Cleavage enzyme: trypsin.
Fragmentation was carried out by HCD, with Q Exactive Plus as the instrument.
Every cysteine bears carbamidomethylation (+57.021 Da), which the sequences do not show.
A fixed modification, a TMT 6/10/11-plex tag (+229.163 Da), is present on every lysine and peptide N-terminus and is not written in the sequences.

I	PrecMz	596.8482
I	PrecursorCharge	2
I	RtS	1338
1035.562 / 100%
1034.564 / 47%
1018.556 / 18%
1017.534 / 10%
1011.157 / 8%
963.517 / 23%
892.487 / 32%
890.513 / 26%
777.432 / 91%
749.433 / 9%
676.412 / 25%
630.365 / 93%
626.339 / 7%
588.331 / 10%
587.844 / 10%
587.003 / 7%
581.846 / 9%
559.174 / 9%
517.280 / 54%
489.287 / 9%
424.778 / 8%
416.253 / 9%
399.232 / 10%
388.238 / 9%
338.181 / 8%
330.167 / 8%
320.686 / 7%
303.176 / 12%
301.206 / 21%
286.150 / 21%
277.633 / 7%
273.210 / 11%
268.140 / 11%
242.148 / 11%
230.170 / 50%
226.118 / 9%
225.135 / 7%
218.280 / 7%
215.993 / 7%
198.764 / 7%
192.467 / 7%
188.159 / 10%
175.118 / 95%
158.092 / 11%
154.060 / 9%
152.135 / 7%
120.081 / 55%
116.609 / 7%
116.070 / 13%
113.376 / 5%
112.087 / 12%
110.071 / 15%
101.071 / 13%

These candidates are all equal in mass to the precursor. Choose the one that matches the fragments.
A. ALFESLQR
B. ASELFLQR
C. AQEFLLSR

ASELFLQR (B). b and y ions matched in the spectrum: 6 for A, 10 for B and 3 for C.

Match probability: 99%
Assignments: 101.071 imm(Q) | 112.087 imm(R-NH3) | 120.081 imm(F) | 158.092 y1-NH3 | 175.118 y1 | 230.170 whole tag | 242.148 internal-LQ | 273.210 a1 | 286.150 y2-NH3 | 301.206 b1 | 303.176 y2 | 330.167 internal-SEL | 388.238 b2 | 399.232 y3-NH3 | 489.287 a3 | 517.280 b3 | 587.844 precursor-H2O^2+ | 588.331 precursor-NH3^2+ | 630.365 b4 | 676.412 y5 | 749.433 a5 | 777.432 b5 | 890.513 b6 | 892.487 y7